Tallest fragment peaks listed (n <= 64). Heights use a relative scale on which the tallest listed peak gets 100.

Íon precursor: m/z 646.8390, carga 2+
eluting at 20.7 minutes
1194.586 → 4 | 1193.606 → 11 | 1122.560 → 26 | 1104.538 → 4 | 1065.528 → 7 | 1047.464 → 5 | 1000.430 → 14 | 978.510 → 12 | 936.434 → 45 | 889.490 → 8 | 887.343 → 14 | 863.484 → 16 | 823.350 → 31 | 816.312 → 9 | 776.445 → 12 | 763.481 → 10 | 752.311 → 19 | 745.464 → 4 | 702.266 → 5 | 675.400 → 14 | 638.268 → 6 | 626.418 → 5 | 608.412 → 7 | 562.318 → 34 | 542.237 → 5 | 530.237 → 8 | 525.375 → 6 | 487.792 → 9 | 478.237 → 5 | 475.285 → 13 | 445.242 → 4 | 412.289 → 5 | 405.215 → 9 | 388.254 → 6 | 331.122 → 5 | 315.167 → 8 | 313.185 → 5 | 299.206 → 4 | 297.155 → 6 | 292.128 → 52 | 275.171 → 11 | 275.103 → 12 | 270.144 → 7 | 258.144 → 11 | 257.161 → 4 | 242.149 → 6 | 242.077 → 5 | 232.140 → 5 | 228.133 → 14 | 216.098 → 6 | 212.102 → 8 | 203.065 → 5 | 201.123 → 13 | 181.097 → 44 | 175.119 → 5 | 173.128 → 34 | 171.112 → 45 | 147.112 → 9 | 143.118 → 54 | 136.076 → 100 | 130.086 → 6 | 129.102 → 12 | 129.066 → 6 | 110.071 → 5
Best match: VAGSDSTISSLQK, probability 99%
Modified residues: none; Formula: C53H93N15O22; Precursor error: +1.1 ppm; Intensity explained: 38%; Cleavages seen: 12 of 12
Peak annotations:
129.102: y1-H2O+
130.086: y1-NH3+
143.118: a2+
147.112: y1+
171.112: b2+
216.098: int. AGS
228.133: b3+
257.161: y2-H2O+
258.144: y2-NH3+
275.171: y2+
297.155: b4-H2O+
315.167: b4+
331.122: int. AGSD
388.254: y3+
475.285: y4+
562.318: y5+
675.400: y6+
776.445: y7+
863.484: y8+
978.510: y9+
1065.528: y10+
1104.538: y11-H2O+
1122.560: y11+
1193.606: y12+

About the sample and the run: The protein sample was treated with trypsin for digestion. The instrument in this experiment was Q Exactive; ions were fragmented by HCD.